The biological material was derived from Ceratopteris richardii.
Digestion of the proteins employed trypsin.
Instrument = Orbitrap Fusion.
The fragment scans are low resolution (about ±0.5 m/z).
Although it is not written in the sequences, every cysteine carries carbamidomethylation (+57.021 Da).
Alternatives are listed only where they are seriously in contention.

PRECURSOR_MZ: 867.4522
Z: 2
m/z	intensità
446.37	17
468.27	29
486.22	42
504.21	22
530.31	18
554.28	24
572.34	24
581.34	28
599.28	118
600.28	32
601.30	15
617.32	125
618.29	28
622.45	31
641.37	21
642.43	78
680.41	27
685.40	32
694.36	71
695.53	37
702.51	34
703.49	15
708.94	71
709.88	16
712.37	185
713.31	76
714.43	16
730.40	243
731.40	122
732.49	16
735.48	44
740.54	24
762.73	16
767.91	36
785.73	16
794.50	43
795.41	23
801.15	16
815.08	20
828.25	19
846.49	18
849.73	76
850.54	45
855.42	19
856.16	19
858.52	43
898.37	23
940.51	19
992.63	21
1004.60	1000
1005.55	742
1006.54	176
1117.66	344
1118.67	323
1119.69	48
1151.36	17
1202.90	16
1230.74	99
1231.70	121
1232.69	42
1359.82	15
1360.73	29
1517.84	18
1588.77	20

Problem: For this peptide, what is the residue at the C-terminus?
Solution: Lysine [K].

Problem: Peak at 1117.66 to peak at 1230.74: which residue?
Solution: Gap of 113.08 observed, consistent with residue mass 113.08 for leucine or isoleucine (L/I).

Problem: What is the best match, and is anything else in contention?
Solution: EASSEILPINYADIAK (99%)

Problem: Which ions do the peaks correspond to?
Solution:
y6 680.41
y7 +N 794.50
y9 +PI 1004.60
y10 +L 1117.66
y11 +I 1230.74
b5 504.21
b6 +I 617.32
b7 +L 730.40
b9 +PI 940.51
b5-H2O 486.22
b6-H2O 599.28
b7-H2O 712.37
prec-H2O++ 858.52
b6 isotope 618.29
b7-H2O isotope 713.31
b7 isotope 731.40
y7 isotope 795.41
y9 isotope 1005.55